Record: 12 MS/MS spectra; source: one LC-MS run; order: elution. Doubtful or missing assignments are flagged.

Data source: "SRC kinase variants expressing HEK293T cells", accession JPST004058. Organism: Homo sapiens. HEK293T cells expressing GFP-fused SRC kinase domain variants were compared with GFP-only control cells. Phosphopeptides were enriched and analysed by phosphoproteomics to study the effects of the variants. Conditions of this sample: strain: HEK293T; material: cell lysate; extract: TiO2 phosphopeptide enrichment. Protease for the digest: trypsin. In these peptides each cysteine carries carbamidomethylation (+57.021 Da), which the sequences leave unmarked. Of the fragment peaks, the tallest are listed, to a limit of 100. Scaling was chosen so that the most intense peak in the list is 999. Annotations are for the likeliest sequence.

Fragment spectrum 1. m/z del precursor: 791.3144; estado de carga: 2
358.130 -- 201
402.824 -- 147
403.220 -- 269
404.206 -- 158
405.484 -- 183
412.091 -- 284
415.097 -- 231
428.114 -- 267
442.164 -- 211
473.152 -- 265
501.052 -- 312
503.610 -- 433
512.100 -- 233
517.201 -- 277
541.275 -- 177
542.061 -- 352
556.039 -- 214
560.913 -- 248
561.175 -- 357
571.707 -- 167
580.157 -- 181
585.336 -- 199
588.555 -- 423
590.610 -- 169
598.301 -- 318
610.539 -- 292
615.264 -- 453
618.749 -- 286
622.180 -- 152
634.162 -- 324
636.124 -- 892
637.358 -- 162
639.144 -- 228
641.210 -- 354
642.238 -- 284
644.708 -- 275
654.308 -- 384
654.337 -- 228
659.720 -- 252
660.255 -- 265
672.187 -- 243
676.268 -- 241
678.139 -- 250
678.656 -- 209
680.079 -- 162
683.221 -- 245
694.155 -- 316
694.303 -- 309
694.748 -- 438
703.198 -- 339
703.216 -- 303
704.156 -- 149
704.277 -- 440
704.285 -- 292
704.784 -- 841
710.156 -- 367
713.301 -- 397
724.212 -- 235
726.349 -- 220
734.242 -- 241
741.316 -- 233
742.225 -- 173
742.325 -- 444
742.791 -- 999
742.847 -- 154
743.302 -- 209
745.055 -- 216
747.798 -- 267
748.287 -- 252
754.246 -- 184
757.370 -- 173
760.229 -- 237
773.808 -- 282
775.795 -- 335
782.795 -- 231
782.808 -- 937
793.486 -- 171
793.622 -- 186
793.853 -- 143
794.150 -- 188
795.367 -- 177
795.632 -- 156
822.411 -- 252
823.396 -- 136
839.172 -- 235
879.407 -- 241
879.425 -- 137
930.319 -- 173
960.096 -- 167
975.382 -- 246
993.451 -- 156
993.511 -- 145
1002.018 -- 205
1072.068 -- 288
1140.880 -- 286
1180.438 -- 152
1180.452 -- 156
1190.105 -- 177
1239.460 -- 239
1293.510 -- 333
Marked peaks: y13++ at 618.749, y7 at 654.308, b8 at 703.216, y16++ at 704.285, b9-H2O at 742.225, prec-H3PO4++ at 742.325, y17++ at 747.798, b9 at 760.229, prec-NH3++ at 782.795, y9 at 822.411, y10 at 879.425, y12 at 993.451, y14 at 1293.510
Peptide: SSGGGY[Phospho]GGGPAGGHGGNR
Assignment confidence: probable, 90%
Intensity explained: 13%
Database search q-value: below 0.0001

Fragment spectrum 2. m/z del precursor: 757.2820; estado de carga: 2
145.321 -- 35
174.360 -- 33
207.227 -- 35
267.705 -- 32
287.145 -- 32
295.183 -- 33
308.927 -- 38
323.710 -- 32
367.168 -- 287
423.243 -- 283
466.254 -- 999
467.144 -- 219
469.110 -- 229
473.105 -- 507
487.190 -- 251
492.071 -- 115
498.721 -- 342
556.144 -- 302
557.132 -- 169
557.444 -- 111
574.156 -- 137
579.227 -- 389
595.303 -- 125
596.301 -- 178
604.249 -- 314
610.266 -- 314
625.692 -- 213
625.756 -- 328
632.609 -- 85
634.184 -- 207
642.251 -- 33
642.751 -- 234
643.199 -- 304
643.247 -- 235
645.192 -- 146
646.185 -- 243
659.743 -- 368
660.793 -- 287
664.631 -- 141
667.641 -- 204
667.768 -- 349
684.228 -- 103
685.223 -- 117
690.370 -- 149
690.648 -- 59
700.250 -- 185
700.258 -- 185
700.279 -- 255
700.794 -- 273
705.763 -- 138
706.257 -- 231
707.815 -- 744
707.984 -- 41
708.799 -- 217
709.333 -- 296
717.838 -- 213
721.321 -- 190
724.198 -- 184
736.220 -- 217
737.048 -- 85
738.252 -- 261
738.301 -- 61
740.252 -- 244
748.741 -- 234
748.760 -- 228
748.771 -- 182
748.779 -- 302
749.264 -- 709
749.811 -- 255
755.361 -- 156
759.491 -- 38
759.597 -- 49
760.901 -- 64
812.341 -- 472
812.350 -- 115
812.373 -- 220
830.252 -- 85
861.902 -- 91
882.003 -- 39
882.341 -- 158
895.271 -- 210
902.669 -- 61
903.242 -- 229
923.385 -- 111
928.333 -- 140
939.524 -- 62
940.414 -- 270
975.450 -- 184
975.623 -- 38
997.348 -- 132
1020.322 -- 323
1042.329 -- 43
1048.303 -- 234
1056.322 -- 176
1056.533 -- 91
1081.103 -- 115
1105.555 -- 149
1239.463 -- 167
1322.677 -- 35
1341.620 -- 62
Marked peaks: y4 at 466.254, b3 at 473.105, b4-H2O at 556.144, b4-NH3 at 557.132, b4 at 574.156, y5 at 595.303, y10++ at 642.751, y10++ iso1 at 643.247, y11++ at 700.258, y6-NH3 at 738.301, prec-NH3++ at 748.771, y7 at 812.350, y8-NH3 at 923.385, y8 at 940.414, a8 at 1020.322, b8 at 1048.303
Peptide: NDY[Phospho]TQGCEPGHR
Assignment confidence: confident, 99%
Intensity explained: 21%
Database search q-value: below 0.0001

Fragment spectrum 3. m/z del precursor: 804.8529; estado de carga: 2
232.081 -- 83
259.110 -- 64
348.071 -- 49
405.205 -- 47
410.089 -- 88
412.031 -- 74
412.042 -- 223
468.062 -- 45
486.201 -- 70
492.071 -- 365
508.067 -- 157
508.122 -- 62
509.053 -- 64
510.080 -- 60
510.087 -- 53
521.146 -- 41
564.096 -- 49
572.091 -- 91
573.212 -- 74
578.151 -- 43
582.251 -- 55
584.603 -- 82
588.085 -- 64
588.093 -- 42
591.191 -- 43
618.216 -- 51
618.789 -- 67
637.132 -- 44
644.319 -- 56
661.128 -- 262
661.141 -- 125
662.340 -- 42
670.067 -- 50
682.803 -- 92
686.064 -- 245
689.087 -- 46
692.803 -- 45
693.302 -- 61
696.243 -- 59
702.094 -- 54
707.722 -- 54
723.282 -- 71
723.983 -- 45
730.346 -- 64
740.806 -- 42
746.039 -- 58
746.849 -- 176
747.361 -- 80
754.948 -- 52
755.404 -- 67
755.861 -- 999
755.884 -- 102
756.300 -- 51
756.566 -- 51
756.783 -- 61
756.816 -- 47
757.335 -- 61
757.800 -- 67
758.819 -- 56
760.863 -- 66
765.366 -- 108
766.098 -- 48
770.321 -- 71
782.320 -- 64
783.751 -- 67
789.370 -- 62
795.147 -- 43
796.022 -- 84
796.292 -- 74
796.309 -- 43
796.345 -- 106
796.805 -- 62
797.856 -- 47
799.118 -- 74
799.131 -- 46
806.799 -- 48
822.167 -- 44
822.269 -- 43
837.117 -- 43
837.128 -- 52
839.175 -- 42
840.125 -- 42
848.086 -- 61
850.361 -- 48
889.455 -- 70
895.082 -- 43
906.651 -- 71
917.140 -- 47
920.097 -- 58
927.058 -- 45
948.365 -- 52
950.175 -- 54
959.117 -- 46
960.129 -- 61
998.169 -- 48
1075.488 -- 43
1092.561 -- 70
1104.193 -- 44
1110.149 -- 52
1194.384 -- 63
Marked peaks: y3 at 405.205, b6 at 591.191, y5-H2O at 644.319, y5 at 662.340, b13-H3PO4++ at 682.803, y12++ at 692.803, y12++ iso1 at 693.302, b13-NH3++ at 723.282, prec-H3PO4++ at 755.861, prec-NH3++ at 796.345, y7 at 889.455
Peptide: HSGAS[Phospho]AEVQKEEEK
Assignment confidence: likely, 65%
Other candidates: HS[Phospho]GASAEVQKEEEK, unlikely, 25%

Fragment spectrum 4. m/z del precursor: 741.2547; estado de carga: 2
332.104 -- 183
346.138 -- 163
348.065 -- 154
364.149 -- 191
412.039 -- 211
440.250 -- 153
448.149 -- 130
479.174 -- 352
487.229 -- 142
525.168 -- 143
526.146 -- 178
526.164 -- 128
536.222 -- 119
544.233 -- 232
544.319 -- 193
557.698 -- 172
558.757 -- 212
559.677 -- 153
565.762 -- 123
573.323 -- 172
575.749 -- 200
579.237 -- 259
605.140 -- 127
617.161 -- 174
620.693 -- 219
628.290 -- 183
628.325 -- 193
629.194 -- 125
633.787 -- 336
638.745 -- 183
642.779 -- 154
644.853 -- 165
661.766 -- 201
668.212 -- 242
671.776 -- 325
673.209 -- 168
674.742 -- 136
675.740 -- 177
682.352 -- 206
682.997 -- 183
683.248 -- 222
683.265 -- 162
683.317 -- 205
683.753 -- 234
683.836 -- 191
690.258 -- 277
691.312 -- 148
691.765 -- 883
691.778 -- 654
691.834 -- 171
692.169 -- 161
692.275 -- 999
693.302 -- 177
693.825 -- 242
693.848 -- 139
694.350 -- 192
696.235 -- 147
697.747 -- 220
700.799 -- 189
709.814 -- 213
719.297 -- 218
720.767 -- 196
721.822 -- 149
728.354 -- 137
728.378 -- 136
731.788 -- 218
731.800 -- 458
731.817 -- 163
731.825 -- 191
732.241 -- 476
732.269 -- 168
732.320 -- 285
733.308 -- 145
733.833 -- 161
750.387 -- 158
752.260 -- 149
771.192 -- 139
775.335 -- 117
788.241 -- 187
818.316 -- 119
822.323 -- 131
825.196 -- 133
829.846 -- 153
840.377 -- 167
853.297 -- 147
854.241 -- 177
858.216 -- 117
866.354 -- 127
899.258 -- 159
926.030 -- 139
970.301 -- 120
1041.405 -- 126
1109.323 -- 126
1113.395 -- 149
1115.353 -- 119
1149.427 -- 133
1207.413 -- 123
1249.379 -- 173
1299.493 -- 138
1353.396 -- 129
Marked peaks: b3-H2O at 346.138, b3 at 364.149, b4 at 479.174, y9++ at 559.677, y5 at 673.209, y6-H3PO4 at 690.258, prec-H3PO4++ at 692.275, prec-H2O++ at 732.241, y6 at 788.241, y7-H3PO4 at 818.316, y7-NH3 at 899.258, y10-H3PO4 at 1149.427
Peptide: FSEDSQDS[Phospho]DDEK
Assignment confidence: confident, 98%
Intensity explained: 17%
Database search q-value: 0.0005

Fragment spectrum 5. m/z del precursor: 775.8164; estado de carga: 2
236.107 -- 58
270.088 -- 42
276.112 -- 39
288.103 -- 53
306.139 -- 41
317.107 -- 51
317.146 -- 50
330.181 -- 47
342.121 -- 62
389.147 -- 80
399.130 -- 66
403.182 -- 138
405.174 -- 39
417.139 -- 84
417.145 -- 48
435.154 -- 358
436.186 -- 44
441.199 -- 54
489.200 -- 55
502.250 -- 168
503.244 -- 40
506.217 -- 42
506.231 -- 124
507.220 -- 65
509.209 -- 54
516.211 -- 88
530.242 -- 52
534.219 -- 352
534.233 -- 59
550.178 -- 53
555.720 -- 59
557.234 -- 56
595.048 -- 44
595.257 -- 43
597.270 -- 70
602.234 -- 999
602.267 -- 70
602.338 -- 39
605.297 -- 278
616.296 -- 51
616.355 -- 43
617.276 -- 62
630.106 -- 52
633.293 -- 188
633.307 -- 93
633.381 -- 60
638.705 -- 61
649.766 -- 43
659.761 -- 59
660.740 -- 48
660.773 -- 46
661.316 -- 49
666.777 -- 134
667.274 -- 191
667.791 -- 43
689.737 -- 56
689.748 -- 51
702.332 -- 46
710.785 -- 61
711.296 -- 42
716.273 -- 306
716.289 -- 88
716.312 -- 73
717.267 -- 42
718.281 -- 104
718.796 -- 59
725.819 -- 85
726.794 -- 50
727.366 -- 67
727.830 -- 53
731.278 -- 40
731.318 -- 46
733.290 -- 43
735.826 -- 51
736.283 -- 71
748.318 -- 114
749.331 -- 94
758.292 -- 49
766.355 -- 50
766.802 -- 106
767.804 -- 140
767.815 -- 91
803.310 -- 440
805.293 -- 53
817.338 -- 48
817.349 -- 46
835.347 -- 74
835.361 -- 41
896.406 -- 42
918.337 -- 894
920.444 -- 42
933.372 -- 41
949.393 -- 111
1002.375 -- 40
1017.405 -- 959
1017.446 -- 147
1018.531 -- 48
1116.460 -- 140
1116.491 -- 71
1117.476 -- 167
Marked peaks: b3-H2O at 288.103, int DSN at 317.107, int SSEV at 403.182, b4-H2O at 417.145, b4 at 435.154, a5 at 506.231, y8++ at 509.209, b5-H2O at 516.211, b5 at 534.219, y4 at 602.234, a6 at 605.297, b6 at 633.293, y11++ at 666.777, y11++ iso1 at 667.274, y5 at 716.273, b7 at 748.318, prec-H2O++ at 766.802, y6 at 803.310, b8-H2O at 817.338, b8 at 835.347, y7 at 918.337, b9 at 949.393, y8 at 1017.405, y9 at 1116.460
Peptide: MSSEVVDSNPY[Phospho]SR
Assignment confidence: confident, 99%
Intensity explained: 57%

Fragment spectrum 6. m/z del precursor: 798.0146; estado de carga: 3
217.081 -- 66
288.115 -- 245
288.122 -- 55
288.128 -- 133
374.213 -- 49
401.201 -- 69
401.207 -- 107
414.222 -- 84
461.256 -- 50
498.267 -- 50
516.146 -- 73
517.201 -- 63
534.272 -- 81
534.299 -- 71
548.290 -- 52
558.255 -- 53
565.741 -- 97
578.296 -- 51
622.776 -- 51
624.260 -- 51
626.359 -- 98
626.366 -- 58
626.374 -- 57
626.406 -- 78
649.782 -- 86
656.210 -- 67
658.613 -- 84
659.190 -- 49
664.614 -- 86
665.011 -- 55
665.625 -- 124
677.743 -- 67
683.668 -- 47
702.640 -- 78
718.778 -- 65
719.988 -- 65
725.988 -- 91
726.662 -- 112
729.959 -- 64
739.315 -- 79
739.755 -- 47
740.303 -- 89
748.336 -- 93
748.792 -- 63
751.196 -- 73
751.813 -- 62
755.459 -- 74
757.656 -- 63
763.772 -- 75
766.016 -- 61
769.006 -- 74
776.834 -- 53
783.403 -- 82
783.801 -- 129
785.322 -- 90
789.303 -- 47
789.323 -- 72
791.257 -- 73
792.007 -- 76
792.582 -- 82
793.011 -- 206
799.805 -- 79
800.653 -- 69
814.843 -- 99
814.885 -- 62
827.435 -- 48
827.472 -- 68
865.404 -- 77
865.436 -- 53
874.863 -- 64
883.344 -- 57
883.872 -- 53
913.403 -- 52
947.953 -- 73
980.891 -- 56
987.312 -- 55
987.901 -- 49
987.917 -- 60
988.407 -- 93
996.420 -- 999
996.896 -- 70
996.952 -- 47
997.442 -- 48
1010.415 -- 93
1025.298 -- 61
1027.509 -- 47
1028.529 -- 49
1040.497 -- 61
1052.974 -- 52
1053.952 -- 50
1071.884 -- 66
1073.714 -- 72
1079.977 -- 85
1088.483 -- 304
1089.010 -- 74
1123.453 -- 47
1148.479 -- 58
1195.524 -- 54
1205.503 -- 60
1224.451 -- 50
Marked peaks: b2 at 217.081, b3 at 288.122, b4 at 401.201, y7++ at 414.222, y5 at 626.359, y18+++ at 725.988, y19+++ at 769.006, prec-H2O+++ at 792.007, y13++ at 814.843, y7 at 827.435, b8 at 865.404, y14-NH3++ at 874.863, y16-NH3++ at 987.901, y16-NH3++ iso1 at 988.407, y16++ at 996.420, b17++ at 1010.415, y9 at 1027.509, y17++ at 1052.974, y18-NH3++ at 1079.977, y18++ at 1088.483, b19++ at 1123.453, b10 at 1205.503
Peptide: SEALPEHTPY[Phospho]CEASNPRPEK
Assignment confidence: confident, 98%
Intensity explained: 33%
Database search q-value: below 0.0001

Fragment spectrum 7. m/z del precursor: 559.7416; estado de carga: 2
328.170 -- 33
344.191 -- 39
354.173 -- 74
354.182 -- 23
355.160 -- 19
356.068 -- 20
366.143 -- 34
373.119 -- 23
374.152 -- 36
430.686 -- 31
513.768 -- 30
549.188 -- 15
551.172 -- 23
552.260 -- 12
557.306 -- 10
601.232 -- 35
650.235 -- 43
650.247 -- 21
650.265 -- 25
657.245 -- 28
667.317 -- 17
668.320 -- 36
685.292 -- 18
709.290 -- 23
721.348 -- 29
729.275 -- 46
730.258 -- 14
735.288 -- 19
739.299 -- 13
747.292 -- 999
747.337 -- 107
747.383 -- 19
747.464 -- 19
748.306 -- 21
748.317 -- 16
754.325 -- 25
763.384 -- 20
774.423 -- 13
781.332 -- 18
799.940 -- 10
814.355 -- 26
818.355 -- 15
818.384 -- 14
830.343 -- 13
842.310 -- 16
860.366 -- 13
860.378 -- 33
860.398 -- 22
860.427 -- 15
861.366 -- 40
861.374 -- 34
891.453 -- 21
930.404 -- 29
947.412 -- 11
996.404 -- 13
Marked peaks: b4-H2O at 354.173, b4-NH3 at 355.160, y5++ at 374.152, y6++ at 430.686, y3 at 549.188, y4 at 650.235, y5-H2O at 729.275, y5-NH3 at 730.258, y5 at 747.292, y6 at 860.378, y7 at 947.412
Peptide: NGSIPTY[Phospho]MR
Assignment confidence: confident, 99%
Intensity explained: 56%
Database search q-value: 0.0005

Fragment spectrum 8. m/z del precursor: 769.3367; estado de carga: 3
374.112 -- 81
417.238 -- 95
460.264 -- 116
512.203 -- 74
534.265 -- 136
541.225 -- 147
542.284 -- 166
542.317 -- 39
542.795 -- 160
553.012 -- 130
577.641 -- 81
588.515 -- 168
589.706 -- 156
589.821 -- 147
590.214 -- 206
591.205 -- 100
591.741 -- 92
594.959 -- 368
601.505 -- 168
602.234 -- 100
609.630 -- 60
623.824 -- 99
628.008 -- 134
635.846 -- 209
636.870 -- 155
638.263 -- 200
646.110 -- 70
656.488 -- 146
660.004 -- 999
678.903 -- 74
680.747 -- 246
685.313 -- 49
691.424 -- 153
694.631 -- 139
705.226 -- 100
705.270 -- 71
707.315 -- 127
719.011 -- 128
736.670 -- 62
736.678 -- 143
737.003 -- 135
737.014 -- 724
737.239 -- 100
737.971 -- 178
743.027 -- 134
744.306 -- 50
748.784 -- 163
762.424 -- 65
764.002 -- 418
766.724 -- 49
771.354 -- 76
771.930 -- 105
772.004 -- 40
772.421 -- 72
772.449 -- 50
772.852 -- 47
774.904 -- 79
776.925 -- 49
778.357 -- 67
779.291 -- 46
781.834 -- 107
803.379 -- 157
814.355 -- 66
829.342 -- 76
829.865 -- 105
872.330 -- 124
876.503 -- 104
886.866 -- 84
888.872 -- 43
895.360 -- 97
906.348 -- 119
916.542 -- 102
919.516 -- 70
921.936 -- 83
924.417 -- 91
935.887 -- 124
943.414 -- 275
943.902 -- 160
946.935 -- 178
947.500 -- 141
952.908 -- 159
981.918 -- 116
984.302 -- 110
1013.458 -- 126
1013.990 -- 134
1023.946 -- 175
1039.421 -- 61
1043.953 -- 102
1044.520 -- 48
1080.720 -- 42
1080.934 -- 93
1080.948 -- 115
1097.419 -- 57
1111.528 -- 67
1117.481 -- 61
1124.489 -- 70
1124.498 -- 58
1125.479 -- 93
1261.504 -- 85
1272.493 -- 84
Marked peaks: y4 at 534.265, b11++ at 542.284, y10++ at 680.747, b13++ at 707.315, prec-H3PO4+++ at 736.678, b15++ at 829.342, b16++ at 886.866, b17++ at 943.414
Peptide: SPPRPSPGGLHY[Phospho]SDEDICNK
Assignment confidence: probable, 85%
Other candidates: something else, unlikely, 15%
Intensity explained: 10%

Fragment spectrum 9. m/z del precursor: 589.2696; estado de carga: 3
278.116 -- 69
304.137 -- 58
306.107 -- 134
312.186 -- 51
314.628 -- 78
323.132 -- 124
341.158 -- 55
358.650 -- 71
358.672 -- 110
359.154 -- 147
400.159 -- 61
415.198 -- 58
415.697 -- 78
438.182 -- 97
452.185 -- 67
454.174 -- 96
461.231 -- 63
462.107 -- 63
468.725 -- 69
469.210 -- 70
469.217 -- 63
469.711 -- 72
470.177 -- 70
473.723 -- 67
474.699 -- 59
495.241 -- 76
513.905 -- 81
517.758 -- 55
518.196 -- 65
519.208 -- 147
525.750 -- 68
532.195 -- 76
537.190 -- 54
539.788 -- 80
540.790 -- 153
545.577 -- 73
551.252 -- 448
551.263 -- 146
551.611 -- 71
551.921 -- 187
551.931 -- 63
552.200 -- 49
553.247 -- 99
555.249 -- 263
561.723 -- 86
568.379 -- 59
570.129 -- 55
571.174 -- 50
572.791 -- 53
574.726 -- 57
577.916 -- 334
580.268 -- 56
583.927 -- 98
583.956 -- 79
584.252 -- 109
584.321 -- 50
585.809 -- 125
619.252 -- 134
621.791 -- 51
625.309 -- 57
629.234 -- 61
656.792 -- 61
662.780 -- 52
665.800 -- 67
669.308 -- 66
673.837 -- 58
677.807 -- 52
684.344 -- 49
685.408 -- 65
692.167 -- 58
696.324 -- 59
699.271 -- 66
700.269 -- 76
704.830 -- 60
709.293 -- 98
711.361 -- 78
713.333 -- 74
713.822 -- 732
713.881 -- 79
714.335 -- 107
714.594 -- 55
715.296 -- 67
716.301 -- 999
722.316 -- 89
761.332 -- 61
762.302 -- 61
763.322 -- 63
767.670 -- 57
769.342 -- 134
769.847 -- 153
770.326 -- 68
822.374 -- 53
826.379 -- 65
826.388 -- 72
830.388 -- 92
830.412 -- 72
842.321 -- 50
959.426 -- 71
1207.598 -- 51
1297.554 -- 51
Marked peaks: b3-NH3 at 323.132, y5++ at 358.650, y6++ at 415.198, b8++ at 469.210, int PSHF at 469.217, b8++ iso1 at 469.711, y3 at 518.196, b9++ at 525.750, y13+++ at 551.252, y8++ at 553.247, y4 at 619.252, y9++ at 621.791, y10-NH3++ at 656.792, y5-NH3 at 699.271, y11-H2O++ at 704.830, y11++ at 713.822, y5 at 716.301, y12-NH3++ at 769.342, y12-NH3++ iso1 at 769.847, y13++ at 826.379
Peptide: NPQPSHFELPTY[Phospho]QK
Assignment confidence: confident, 99%
Intensity explained: 36%
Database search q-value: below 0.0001

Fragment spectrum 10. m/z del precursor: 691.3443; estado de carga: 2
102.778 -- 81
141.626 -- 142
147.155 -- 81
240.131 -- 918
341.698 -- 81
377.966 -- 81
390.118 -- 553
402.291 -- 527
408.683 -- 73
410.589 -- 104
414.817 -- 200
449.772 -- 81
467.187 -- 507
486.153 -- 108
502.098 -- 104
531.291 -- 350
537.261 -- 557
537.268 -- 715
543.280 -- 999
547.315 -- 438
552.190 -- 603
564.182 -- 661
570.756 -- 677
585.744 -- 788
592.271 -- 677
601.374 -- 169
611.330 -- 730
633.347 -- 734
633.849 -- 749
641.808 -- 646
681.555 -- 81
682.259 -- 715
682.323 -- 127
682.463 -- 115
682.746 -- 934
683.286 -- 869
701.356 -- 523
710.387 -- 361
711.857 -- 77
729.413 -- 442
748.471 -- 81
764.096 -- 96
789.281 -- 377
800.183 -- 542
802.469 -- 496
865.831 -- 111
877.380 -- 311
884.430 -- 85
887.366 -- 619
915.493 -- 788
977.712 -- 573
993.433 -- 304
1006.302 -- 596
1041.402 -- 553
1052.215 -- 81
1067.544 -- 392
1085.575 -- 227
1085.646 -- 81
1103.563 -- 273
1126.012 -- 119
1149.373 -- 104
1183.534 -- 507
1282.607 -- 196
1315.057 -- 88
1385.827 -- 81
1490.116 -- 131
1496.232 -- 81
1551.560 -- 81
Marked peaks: b4 at 467.187, y10-H3PO4++ at 543.280, y10++ at 592.271, y5 at 601.374, y11++ at 641.808, prec-H2O++ at 682.323, y6 at 729.413, y8 at 915.493, y10-H3PO4 at 1085.575, y10 at 1183.534, y11 at 1282.607
Peptide: VVTS[Phospho]GEQEAILR
Assignment confidence: likely, 75%
Other candidates: VVT[Phospho]SGEQEAILR, unlikely, 15%

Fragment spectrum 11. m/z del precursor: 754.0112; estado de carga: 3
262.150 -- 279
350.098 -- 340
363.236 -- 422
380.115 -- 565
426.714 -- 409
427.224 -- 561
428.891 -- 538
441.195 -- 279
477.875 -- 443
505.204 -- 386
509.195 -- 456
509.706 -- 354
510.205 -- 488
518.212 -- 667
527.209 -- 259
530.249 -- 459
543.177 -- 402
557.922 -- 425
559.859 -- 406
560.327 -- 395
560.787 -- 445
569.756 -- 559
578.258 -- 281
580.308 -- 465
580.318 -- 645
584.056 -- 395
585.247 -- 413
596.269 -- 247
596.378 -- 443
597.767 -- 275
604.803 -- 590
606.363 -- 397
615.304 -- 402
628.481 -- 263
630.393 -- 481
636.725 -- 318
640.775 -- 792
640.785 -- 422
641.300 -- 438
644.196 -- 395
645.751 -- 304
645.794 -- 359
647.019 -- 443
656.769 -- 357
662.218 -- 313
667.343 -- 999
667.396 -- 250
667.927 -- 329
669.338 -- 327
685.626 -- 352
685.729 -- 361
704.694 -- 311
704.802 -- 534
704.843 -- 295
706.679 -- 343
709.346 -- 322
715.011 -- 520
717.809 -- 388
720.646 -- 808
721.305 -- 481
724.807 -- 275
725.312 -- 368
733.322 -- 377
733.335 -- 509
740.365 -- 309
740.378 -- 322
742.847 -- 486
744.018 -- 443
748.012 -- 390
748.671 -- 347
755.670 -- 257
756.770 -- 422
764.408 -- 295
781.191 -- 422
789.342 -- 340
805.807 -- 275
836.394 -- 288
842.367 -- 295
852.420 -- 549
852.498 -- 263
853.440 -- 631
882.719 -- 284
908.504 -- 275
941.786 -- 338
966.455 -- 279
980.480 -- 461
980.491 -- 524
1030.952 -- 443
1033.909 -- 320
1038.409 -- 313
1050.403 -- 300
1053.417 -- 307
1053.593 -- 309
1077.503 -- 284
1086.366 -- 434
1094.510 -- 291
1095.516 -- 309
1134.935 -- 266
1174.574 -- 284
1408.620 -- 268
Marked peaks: y7++ at 426.714, b8-H2O++ at 518.212, b8++ at 527.209, b5-H2O at 578.258, y4 at 580.308, b5 at 596.269, b10++ at 640.785, y5 at 667.343, b11++ at 704.802, b6 at 709.346, b12-NH3++ at 724.807, b12-NH3++ iso1 at 725.312, b12++ at 733.322, prec-H2O+++ at 748.012, y7 at 852.420, y8 at 980.480, b8 at 1053.417, y9-NH3 at 1077.503, y9 at 1094.510, y9 iso1 at 1095.516, b11 at 1408.620
Peptide: LHDETLTY[Phospho]LNQGQSYEIR
Assignment confidence: confident, 99%
Intensity explained: 21%
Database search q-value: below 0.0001

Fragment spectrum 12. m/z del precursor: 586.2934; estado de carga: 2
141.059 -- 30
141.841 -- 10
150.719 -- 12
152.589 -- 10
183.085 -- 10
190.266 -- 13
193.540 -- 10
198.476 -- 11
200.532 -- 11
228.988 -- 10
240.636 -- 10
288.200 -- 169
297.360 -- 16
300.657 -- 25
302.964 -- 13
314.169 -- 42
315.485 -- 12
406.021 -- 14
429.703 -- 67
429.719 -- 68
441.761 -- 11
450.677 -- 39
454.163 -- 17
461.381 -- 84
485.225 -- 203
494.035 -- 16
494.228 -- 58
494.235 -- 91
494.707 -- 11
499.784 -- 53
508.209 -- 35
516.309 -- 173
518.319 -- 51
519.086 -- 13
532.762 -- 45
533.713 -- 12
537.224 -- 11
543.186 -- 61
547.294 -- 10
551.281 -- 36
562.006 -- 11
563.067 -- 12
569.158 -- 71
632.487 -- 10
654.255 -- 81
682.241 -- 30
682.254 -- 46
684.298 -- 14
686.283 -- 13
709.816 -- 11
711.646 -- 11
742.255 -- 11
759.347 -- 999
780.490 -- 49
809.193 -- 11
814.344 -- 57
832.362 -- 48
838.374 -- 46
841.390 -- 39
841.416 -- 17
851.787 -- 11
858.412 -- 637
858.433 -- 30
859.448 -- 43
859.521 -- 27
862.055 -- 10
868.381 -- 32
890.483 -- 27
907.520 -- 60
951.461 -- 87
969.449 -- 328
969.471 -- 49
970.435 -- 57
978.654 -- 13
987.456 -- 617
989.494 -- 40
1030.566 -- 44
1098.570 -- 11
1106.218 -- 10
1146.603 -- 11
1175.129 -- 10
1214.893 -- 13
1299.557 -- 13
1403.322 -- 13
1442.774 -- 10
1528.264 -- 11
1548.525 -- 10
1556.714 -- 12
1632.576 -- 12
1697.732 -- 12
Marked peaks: y2 at 288.200, b3 at 314.169, y6++ at 429.703, y7-H2O++ at 485.225, y7++ at 494.228, y4 at 516.309, y5 at 759.347, y6-NH3 at 841.390, y6 at 858.412, y7-H2O at 969.449, y7-NH3 at 970.435, y7 at 987.456
Peptide: ALEVY[Phospho]DLIR
Assignment confidence: confident, 99%
Intensity explained: 62%
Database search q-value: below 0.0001